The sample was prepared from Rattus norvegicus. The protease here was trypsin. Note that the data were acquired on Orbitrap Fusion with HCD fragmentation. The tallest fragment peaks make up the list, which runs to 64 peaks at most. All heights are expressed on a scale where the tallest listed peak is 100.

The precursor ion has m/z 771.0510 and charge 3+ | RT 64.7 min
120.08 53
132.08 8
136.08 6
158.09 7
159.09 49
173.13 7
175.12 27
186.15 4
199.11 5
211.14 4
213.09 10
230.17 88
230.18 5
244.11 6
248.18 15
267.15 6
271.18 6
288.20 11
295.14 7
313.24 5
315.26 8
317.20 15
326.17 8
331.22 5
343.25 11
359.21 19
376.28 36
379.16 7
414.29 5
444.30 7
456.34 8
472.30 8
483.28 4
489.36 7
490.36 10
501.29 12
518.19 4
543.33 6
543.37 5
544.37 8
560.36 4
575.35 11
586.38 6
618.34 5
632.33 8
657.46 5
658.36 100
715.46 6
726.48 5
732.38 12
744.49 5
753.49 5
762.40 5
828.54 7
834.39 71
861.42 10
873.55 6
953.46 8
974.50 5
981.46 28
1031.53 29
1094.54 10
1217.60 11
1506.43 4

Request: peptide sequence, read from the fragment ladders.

Precursor m/z 771.0510, charge 3+, neutral mass 2310.131 Da.

Start at 19.018 (water plus a proton) and follow the y series from the C-terminus:
y1 175.12: +156.10 = R
y2 288.20: +113.08 = L/I
y ion 618.34: +330.14 = an unresolved gap
y ion 732.38: +114.04 = N
y ion 861.42: +129.04 = E
y ion 974.50: +113.08 = L/I
y ion 1031.53: +57.03 = G
y ion 1217.60: +186.07 = W
Remaining mass between the last y ion and MH+: 1093.54 = an unresolved gap

b series read N-terminus first; origin at a proton (1.007):
b1 317.20: +316.19 = S with the terminal +229.16
b3 501.29: +184.09 = a gap that could be P + S
b4 632.33: +131.04 = M
b6 834.39: +202.06 = a gap that could be A + M, or D + S
b7 981.46: +147.07 = F
b8 1094.54: +113.08 = L/I

These steps get as far as (tmt)-S<184.09>M<202.06>FLWGLEN<330.14>LR, leaving the gaps open. I and L are not distinguished.

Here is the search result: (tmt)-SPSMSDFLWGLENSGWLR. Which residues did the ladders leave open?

- PS: calculated 184.085, observed 184.09
- SD: calculated 202.059, observed 202.06
- SGW: calculated 330.133, observed 330.14
The peptide's calculated mass is 2310.131 Da.

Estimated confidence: 0.99
Peaks accounted for:
y1	175.12
y2	288.20
y5	618.34
y6	732.38
y7	861.42
y8	974.50
y9	1031.53
y10	1217.60
b1	317.20
b3	501.29
b4	632.33
b6	834.39
b7	981.46
b8	1094.54
y1-NH3	158.09
y2-NH3	271.18
b3-H2O	483.28
a7	953.46
int(WG)	244.11
int(PSMSD)	518.19
imm(F)	120.08
imm(W)	159.09
tag ion	230.17